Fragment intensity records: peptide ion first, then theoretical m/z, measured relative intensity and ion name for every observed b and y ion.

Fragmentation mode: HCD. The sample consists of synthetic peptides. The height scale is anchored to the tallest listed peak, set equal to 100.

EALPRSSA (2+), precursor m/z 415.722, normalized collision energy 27
177.087 1 y2
201.087 14 b2
259.140 26 y5²⁺
315.682 6 y6²⁺
420.220 6 y4
517.273 100 y5
630.357 14 y6
701.394 3 y7

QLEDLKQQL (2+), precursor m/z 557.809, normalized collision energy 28
132.102 32 y1
242.150 83 b2
260.160 25 y2
371.193 47 b3
388.219 24 y3
428.232 15 b7²⁺
437.237 4 y7²⁺
486.219 5 b4
492.261 33 b8²⁺
493.779 5 y8²⁺
516.314 79 y4
599.304 11 b5
629.398 53 y5
727.398 32 b6
744.425 61 y6
855.457 45 b7
873.468 100 y7
983.516 3 b8
986.552 14 y8

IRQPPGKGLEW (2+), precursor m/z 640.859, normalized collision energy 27
205.097 11 y1
270.192 17 b2
334.140 9 y2
389.240 3 b7²⁺
398.251 28 b3
417.751 10 b8²⁺
474.293 19 b9²⁺
495.304 8 b4
504.245 4 y4
538.814 100 b10²⁺
584.317 5 y10²⁺
592.357 2 b5
649.378 15 b6
689.362 3 y6
777.473 28 b7
786.414 7 y7
834.494 8 b8
883.467 23 y8
947.578 30 b9
1011.526 6 y9

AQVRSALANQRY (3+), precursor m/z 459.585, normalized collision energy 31
182.081 2 y1
200.103 14 b2
228.140 1 b4²⁺
271.656 2 b5²⁺
290.646 3 y4²⁺
307.174 7 b6²⁺
326.164 2 y5²⁺
338.182 5 y2
363.716 2 b7²⁺
382.706 2 y6²⁺
455.272 2 b4
466.241 19 y3
539.791 10 y9²⁺
542.305 7 b5
580.284 61 y4
589.325 100 y10²⁺
613.342 52 b6
651.321 56 y5
653.355 16 y11²⁺
726.426 29 b7
764.405 8 y6
797.463 7 b8
835.442 1 y7
922.474 2 y8

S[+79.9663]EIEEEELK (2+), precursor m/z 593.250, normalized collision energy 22
147.113 11 y1
260.197 10 y2
297.048 8 b2
389.239 6 y3
410.132 17 b3
445.229 23 y7²⁺
518.282 12 y4
539.175 2 b4
647.325 26 y5
776.367 100 y6
889.451 48 y7
1018.494 5 y8

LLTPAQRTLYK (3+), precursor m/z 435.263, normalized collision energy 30
147.113 20 y1
227.175 21 b2
310.176 13 y2
328.223 3 b3
404.737 2 y6²⁺
423.260 1 y3
440.256 8 y7²⁺
488.782 100 y8²⁺
524.308 1 y4
539.306 64 y9²⁺
595.848 7 y10²⁺
680.409 4 y5
808.468 7 y6
879.505 15 y7
881.520 1 b8
976.557 12 y8

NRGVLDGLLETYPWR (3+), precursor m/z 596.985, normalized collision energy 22
175.119 3 y1
229.629 6 y3²⁺
311.161 5 y4²⁺
356.690 5 b7²⁺
361.198 3 y2
361.685 3 y5²⁺
413.233 31 b8²⁺
426.206 5 y6²⁺
427.241 4 b4
458.251 68 y3
469.775 26 b9²⁺
482.748 16 y7²⁺
534.296 21 b10²⁺
540.325 5 b5
584.820 18 b11²⁺
621.314 42 y4
655.352 6 b6
666.351 2 b12²⁺
712.374 32 b7
722.362 66 y5
825.458 100 b8
851.405 68 y6
938.542 22 b9
964.489 20 y7
1067.584 6 b10
1168.632 3 b11
1331.695 2 b12

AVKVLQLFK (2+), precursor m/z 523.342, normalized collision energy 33
147.113 36 y1
171.113 20 b2
294.181 30 y2
299.208 7 b3
320.213 4 b6²⁺
398.276 25 b4
407.265 21 y3
438.289 89 y7²⁺
487.823 14 y8²⁺
511.360 5 b5
535.324 18 y4
639.419 9 b6
648.408 76 y5
747.476 100 y6
752.503 9 b7
875.571 79 y7
899.571 3 b8
974.640 3 y8

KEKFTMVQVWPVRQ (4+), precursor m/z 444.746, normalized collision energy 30
147.076 1 y1
250.153 9 y4²⁺
303.178 3 y2
383.202 1 b6²⁺
402.246 6 y3
432.736 4 b7²⁺
496.765 9 b8²⁺
499.299 100 y4
533.308 1 b4
546.299 3 b9²⁺
634.356 1 b5
685.378 4 y5
765.396 2 b6
864.465 5 b7
992.523 5 b8

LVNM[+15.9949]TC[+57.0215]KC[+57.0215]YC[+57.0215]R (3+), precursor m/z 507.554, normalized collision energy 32
175.119 6 y1
213.160 15 b2
335.150 6 y2
393.673 3 y5²⁺
473.688 6 y6²⁺
498.213 10 y3
524.212 14 y7²⁺
597.730 16 y8²⁺
654.751 100 y9²⁺
658.244 28 y4
704.285 38 y10²⁺
786.339 12 y5
946.369 17 y6
1047.417 19 y7

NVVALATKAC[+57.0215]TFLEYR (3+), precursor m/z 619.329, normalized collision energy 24
175.119 2 y1
214.119 29 b2
313.187 15 b3
338.182 3 y2
384.224 6 b4
467.225 2 y3
497.308 2 b5
580.309 3 y4
594.298 4 y9²⁺
644.821 10 y10²⁺
680.340 18 y11²⁺
727.377 2 y5
736.882 23 y12²⁺
772.401 62 y13²⁺
821.935 100 y14²⁺
828.425 3 y6
871.469 2 y15²⁺
988.456 3 y7
1059.493 5 y8

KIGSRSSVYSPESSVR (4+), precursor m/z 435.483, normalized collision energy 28
175.119 8 y1
224.629 3 y4²⁺
274.187 5 y2
337.677 41 y6²⁺
355.861 2 b10³⁺
358.706 1 b7²⁺
361.219 16 y3
381.193 2 y7²⁺
408.240 25 b8²⁺
431.226 5 b12³⁺
448.251 88 y4
489.772 41 b9²⁺
533.288 100 b10²⁺
577.294 24 y5
581.814 4 b11²⁺
646.336 9 b12²⁺
674.347 19 y6
761.379 1 y7
815.473 5 b8
978.537 2 b9